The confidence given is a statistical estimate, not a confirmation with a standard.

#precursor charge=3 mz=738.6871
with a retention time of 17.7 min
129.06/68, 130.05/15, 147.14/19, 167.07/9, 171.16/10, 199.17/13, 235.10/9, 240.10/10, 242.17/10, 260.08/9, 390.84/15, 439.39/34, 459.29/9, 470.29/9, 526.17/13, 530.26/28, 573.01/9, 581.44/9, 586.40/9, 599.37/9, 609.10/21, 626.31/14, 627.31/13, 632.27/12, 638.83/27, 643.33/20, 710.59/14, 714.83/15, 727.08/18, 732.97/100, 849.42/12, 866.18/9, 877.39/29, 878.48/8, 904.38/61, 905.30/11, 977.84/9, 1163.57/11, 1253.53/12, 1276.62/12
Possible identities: {"QMEKDETVSDSSPHIANIGR": "99%"}
Modified residues: none
Error: +0.5 ppm
Bond coverage: 10 of 19
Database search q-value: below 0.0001
Observed mass: 2213.039 Da
Order taken from the database: Q1-M2, E3-K4, E6-V8, S9-D10, N17-R20
Peak assignments:
b2: 260.08
y7++: 390.84
y8++: 439.39
y4: 459.29
y10++: 526.17
y5: 530.26
b5: 632.27
y6: 643.33
prec-H2O+++: 732.97
y16++: 849.42
y8: 877.39
y17-H2O++: 904.38
y18++: 977.84
b10: 1163.57
y12: 1253.53

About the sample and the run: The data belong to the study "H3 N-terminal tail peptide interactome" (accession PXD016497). Sample source (organism): Xenopus laevis. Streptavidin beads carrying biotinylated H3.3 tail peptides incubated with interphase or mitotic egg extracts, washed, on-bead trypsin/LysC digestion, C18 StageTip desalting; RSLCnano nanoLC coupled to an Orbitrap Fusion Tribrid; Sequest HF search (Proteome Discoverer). Experimental condition: material: egg extract; extract: biotinylated H3.3 N-terminal tail peptide pull-down, streptavidin beads. Protease for the digest: trypsin. Tandem mass spectra were obtained by HCD. Fragment m/z values are accurate only to about 0.5.